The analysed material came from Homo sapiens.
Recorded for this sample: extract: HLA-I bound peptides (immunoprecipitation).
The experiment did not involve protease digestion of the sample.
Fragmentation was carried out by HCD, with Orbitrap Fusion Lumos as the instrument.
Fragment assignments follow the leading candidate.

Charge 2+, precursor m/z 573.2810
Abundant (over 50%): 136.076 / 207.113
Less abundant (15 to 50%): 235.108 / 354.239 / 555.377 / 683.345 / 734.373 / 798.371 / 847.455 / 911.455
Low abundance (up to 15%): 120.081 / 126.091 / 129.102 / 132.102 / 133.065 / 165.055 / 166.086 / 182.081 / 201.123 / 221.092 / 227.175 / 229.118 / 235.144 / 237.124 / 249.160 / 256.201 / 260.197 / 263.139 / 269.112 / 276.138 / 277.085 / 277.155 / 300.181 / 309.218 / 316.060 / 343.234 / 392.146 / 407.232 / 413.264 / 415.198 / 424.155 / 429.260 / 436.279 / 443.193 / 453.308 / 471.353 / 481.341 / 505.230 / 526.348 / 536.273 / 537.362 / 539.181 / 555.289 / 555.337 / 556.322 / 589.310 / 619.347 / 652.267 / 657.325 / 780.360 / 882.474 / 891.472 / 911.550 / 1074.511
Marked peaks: 120.081 imm. F, 132.102 y1, 136.076 imm. Y, 201.123 int(ID-28), 207.113 a2, 229.118 int(ID), 235.108 b2, 249.160 int(YI-28), 260.197 y2, 276.138 int(M[Oxidation]K), 277.085 int(EM[Oxidation]), 277.155 int(YI), 343.234 y3-64, 392.146 int(DFE), 407.232 y3, 424.155 int(FEM[Oxidation]), 505.230 int(IDFE), 536.273 y4, 539.181 int(DFEM[Oxidation]), 619.347 y5-64, 683.345 y5, 734.373 y6-64, 780.360 y6-18, 798.371 y6, 847.455 y7-64, 911.455 y7, 1074.511 y8
Best match: AYIDFEM[Oxidation]KI, probability 99%
Chemical formula: C53H80N10O16S
Explained intensity: 66%
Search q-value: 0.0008
From protein: Spliceosome associated factor 3, U4/U6 recycling protein (SART3, Q15020)
Position in protein: 315-323